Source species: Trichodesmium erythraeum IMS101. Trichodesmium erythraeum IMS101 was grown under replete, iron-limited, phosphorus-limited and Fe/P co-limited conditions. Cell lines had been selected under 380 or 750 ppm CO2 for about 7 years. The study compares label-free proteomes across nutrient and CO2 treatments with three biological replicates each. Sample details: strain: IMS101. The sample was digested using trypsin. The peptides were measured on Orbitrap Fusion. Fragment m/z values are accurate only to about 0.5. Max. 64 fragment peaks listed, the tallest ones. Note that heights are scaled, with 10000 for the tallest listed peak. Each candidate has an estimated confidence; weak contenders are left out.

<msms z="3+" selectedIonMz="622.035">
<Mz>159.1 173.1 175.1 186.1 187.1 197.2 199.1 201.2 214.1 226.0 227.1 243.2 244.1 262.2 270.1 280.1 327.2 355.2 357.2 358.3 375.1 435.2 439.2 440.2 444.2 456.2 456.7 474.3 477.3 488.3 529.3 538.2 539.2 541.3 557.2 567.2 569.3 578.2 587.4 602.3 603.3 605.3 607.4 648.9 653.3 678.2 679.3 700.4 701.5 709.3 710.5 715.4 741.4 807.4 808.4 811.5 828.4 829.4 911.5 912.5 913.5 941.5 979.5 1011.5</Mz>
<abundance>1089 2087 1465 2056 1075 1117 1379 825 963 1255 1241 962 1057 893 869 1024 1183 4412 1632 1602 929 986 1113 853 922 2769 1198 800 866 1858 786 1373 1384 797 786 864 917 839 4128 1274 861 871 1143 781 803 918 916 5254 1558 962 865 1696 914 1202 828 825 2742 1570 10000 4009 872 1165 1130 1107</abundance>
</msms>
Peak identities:
y1+	175.1
a2+	186.1
y3++	201.2
b2+	214.1
y2-H2O+	270.1
b3+	327.2
b4-NH3+	439.2
b4+	456.2
y4+	488.3
a5+	541.3
b5+	569.3
y5+	587.4
y11++	648.9
y6+	700.4
y6+ 13C	701.5
y7-NH3+	811.5
y7+	828.4
y7+ 13C	829.4
y8+	941.5
Leading candidate: NVLELPQELQIVSIIR, probability 0.99
Formula: C84H146N22O25
Bond coverage: 11 of 15
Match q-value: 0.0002
Protein match: Uncharacterized protein (Tery_1502, Q115N6)
Location: 31-46
Taxon: Trichodesmium erythraeum
Neutral mass: 1863.083 Da
Residues whose order the peaks leave open: N1-V2, P6-E8